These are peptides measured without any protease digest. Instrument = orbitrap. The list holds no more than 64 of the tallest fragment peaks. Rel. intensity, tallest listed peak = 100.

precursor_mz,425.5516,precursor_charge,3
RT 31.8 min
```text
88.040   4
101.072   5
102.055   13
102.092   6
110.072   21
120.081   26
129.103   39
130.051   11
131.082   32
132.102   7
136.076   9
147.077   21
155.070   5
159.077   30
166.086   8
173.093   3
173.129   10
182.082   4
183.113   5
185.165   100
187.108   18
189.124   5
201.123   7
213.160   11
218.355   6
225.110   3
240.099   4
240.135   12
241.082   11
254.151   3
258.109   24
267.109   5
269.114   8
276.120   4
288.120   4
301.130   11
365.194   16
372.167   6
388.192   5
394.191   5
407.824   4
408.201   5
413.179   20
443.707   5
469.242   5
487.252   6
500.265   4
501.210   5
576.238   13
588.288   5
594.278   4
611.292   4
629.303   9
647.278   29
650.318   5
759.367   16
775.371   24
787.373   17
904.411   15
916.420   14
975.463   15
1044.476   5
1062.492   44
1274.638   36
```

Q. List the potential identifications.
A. {"VISAEKAYHEQ": "confident"}

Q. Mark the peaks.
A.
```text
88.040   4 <n/a>
101.072   5 <Q immonium>
102.055   13 <E immonium>
102.092   6 <n/a>
110.072   21 <H immonium>
120.081   26 <n/a>
129.103   39 <n/a>
130.051   11 <y1-NH3>
131.082   32 <SA-CO internal>
132.102   7 <n/a>
136.076   9 <Y immonium>
147.077   21 <y1>
155.070   5 <n/a>
159.077   30 <SA internal>
166.086   8 <n/a>
173.093   3 <n/a>
173.129   10 <IS-CO internal>
182.082   4 <n/a>
183.113   5 <IS-H2O internal>
185.165   100 <a2>
187.108   18 <n/a>
189.124   5 <n/a>
201.123   7 <IS internal>
213.160   11 <b2>
218.355   6 <n/a>
225.110   3 <n/a>
240.099   4 <n/a>
240.135   12 <n/a>
241.082   11 <n/a>
254.151   3 <n/a>
258.109   24 <y2-H2O>
267.109   5 <HE internal>
269.114   8 <n/a>
276.120   4 <y2>
288.120   4 <SAE internal>
301.130   11 <YH internal>
365.194   16 <n/a>
372.167   6 <AYH internal>
388.192   5 <y6^2>
394.191   5 <n/a>
407.824   4 <n/a>
408.201   5 <n/a>
413.179   20 <y3>
443.707   5 <y7-H2O^2>
469.242   5 <n/a>
487.252   6 <n/a>
500.265   4 <b5>
501.210   5 <AYHE internal>
576.238   13 <y4>
588.288   5 <y10^2>
594.278   4 <n/a>
611.292   4 <n/a>
629.303   9 <n/a>
647.278   29 <y5>
650.318   5 <n/a>
759.367   16 <n/a>
775.371   24 <y6>
787.373   17 <n/a>
904.411   15 <y7>
916.420   14 <n/a>
975.463   15 <y8>
1044.476   5 <y9-H2O>
1062.492   44 <y9>
1274.638   36 <prec>
```

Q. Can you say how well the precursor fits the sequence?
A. Theoretical m/z 425.5507; mass error +2.1 ppm.

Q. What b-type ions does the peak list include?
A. b2 and b5.

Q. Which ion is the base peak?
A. It is a2 at m/z 185.165: the first 2 residues (VI), charge 1+, minus CO.